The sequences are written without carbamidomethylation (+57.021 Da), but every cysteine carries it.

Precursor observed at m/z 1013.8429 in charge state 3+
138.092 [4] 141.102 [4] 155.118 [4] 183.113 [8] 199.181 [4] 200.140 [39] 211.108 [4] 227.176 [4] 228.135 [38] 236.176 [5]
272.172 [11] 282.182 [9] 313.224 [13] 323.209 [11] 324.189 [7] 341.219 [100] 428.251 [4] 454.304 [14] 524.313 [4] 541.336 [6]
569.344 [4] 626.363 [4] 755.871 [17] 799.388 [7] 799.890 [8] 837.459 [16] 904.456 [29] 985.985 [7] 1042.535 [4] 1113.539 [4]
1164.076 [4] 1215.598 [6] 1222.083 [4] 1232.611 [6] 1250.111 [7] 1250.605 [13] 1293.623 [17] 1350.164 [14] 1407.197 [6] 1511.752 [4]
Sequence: NLLLSGDNELYPLSPGKDM(+15.99)EPNGPSLPR
Chance of being right: 99%
Modifications: oxidation on M19
Chemical formula: C132H211N35O45S
Calculated mass: 3038.5019 Da
Precursor error: +1.6 ppm
Explained intensity: 85%
Bond coverage: 15 of 27
Protein's organism: Homo sapiens
Neutral mass: 3038.507 Da
Ion assignments: 272.172 y2; 569.344 y5; 626.363 y6; 837.459 y8; 1113.539 y10; 755.871 y14²⁺; 799.388 y15²⁺; 904.456 y17²⁺; 985.985 y18²⁺; 1042.535 y19²⁺; 1164.076 y21²⁺; 1293.623 y24²⁺; 1350.164 y25²⁺; 228.135 b2; 341.219 b3; 454.304 b4; 541.336 b5; 1232.611 b11; 211.108 b2-NH3; 323.209 b3-H2O; 324.189 b3-NH3; 524.313 b5-NH3; 1215.598 b11-NH3; 200.140 a2; 313.224 a3; 199.181 int(LL-CO); 227.176 int(LL); 799.890 y15²⁺ 13C

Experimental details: Sample origin: Homo sapiens. The digest was prepared with trypsin. Note that fragmentation was by HCD.